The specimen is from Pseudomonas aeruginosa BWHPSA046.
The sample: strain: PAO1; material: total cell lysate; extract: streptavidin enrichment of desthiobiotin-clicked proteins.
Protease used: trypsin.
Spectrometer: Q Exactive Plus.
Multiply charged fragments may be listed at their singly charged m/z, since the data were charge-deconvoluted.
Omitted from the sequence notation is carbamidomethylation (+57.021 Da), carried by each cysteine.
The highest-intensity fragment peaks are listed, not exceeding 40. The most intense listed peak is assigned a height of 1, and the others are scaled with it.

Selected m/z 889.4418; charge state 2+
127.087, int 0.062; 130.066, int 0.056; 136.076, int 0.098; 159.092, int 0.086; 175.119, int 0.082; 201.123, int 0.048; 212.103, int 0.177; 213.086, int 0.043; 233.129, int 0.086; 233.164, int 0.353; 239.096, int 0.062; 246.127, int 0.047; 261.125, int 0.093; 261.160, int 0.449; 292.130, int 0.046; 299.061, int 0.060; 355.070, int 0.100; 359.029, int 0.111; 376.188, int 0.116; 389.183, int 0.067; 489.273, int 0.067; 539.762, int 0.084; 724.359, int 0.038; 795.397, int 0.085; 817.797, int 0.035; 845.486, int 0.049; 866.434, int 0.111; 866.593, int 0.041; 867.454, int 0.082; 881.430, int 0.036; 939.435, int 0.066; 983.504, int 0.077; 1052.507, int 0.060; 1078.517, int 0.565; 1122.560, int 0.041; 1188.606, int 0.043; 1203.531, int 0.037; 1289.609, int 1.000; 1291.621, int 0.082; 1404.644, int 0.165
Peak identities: 175.12 [y1 +R]; 724.36 [y6]; 795.40 [y7 +A]; 866.43 [y8 +A]; 1078.52 [y10 +PD]; 539.76 [y10(2+)]; 1289.61 [y12 +PN]; 1404.64 [y13 +D]; 261.16 [b2 +IF]; 489.27 [b4 +ID]; 233.16 [a2]; 212.10 [int. PN]; 213.09 [int. DP]; 376.19 [int. FID]
Ranking:
1. IFIDPNPDAASSFVER (0.99)
Mods: none
Calculated mass: 1776.8683 Da
Precursor mass error: +0.4 ppm
Explained intensity: 67%
Bond coverage: 8 of 15
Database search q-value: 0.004
Protein match: NAD-specific glutamate dehydrogenase (gdhB, Q9HZE0)
Species: Pseudomonas aeruginosa
Cleavage: one end was not made by the enzyme